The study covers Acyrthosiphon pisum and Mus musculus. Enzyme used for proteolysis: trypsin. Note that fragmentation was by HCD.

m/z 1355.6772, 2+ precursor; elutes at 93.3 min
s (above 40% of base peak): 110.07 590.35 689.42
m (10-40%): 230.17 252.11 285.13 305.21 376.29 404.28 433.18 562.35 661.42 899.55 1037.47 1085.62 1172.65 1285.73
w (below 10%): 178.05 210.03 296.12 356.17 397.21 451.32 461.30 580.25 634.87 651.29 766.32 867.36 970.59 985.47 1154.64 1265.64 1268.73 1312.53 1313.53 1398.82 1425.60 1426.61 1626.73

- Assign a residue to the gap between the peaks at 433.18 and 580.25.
  Measured gap 147.07 versus residue mass 147.07: a match to phenylalanine (F).

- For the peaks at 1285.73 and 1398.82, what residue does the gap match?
  Between the peaks lies a gap of 113.09, matching leucine or isoleucine (L/I), for which the residue mass is 113.08.

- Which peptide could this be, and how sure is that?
  (tmtpro)-VGEVPLADSILC(cam)DGLTDAFHNY
Conf.: secure, 99%

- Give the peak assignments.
  y2 = 296.12; y3 = 433.18; y4 = 580.25; y5 = 651.29; y6 = 766.32; y7 = 867.36; y9 = 1037.47; y11 = 1312.53; y12 = 1425.60; b1 = 404.28; b2 = 461.30; b3 = 590.35; b4 = 689.42; b6 = 899.55; b7 = 970.59; b8 = 1085.62; b9 = 1172.65; b10 = 1285.73; b11 = 1398.82; b9-H2O = 1154.64; a1 = 376.29; a3 = 562.35; a4 = 661.42; int HN = 252.11; int FH = 285.13; int AFH = 356.17; int PLAD = 397.21; immonium H = 110.07; intact tag = 305.21; y11 isotope = 1313.53; y12 isotope = 1426.61

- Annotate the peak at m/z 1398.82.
  m/z 1398.82 is b11: the first 11 residues (VGEVPLADSIL), charge 1+.

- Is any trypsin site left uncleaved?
  There are none.